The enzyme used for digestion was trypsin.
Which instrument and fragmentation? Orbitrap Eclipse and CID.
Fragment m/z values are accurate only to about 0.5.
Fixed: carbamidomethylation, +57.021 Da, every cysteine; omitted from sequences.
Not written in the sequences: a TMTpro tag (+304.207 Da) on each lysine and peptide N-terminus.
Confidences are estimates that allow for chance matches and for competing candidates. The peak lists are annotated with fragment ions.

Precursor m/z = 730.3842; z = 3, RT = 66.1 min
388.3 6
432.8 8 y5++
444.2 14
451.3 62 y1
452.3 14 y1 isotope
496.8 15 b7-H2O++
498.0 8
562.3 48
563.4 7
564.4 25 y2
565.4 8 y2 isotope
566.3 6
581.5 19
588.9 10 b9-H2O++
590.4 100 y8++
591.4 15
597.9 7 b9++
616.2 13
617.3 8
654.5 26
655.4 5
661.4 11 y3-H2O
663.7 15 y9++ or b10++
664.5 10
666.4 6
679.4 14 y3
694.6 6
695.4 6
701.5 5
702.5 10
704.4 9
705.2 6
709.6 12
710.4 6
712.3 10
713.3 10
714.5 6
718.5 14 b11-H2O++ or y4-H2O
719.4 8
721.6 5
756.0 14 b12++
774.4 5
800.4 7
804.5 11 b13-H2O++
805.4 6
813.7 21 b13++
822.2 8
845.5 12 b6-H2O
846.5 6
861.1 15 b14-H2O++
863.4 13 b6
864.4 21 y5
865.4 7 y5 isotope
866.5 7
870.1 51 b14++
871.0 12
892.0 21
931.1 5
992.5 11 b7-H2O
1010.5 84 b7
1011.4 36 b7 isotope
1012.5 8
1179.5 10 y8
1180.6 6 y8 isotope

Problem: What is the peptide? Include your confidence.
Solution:
  VEADGSFPSMQGDLK (99%)

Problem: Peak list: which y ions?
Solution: y1, y2, y3, y5 and y8.

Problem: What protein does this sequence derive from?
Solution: Protein AHNAK2 (AHNAK2, Q8IVF2), residues 2843 to 2857.